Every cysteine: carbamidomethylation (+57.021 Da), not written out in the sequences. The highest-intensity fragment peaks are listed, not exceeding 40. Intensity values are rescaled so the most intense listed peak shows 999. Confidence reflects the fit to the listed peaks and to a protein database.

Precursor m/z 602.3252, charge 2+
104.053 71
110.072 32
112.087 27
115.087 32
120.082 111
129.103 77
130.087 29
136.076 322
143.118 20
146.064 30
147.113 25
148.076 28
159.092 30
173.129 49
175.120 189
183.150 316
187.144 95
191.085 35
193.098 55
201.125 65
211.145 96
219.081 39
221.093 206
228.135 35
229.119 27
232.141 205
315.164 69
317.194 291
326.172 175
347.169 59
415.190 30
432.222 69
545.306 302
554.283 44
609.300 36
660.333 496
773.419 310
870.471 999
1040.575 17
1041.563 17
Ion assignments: 112.087 -> immonium R-NH3 | 136.076 -> immonium Y | 175.120 -> y1 | 183.150 -> internal IP-CO | 193.098 -> a2 | 201.125 -> internal LD-CO | 211.145 -> internal IP | 221.093 -> b2 | 229.119 -> internal LD | 317.194 -> y3 | 326.172 -> internal PLD | 432.222 -> y4 | 545.306 -> y5 | 554.283 -> internal PLDID | 660.333 -> y6 | 773.419 -> y7 | 870.471 -> y8 | 1040.575 -> y10
Call: YGIPLDIDAAR - 99%
Mods: none; Calculated mass: 1202.6295 Da; Error: +5.2 ppm; Bonds covered: 9 of 10; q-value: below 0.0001; Protein: Tryptophanase (tnaA, A0AAE6M6Z0); Position in protein: 208-218; Residues the ladder does not order: none

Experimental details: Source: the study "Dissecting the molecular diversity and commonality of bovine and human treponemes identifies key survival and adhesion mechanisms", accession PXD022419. Sample details: material: cell pellet. Peptides were produced with trypsin as the protease. Instrument used: Q Exactive.